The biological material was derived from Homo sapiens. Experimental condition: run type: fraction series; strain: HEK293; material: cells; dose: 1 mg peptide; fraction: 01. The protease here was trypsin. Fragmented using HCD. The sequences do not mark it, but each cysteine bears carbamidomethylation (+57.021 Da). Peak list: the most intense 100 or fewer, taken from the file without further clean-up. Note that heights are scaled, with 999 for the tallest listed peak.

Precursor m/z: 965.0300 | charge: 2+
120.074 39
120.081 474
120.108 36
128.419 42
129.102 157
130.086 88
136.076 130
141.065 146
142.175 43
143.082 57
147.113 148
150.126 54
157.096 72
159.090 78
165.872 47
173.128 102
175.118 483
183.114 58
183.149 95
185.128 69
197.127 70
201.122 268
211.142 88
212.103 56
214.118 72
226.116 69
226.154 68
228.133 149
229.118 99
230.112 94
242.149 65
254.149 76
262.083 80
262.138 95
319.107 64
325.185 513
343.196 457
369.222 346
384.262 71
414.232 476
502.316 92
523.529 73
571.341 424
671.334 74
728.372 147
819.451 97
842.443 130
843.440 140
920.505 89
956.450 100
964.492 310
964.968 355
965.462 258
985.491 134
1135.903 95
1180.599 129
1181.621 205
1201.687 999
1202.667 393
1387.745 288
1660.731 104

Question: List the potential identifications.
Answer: (carb)-VSIAQWPALTFTPLVDK - 90%

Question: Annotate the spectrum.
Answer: y1 +K = 147.113 | y2 +D = 262.138 | y5 +PLV = 571.341 | y7 +FT = 819.451 | y8 +T = 920.505 | y11 +PAL = 1201.687 | y12 +W = 1387.745 | b1 +(carb)-V = 143.082 | b2 +S = 230.112 | b3 +I = 343.196 | b4 +A = 414.232 | b6 +QW = 728.372 | y1-H2O = 129.102 | y1-NH3 = 130.086 | b2-H2O = 212.103 | b3-H2O = 325.185 | int(SI-CO) = 173.128 | int(SI-H2O) = 183.114 | int(PL-CO) = 183.149 | int(IA) = 185.128 | int(SI) = 201.122 | int(PL) = 211.142 | imm(F) = 120.081 | imm(W) = 159.090

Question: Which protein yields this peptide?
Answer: Lysine-specific demethylase 3B (KDM3B, Q7LBC6), residues 112 to 128.

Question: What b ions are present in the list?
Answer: b1, b2, b3, b4 and b6.

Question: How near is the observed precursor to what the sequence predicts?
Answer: Theory gives m/z 965.0277; the error is then +2.4 ppm.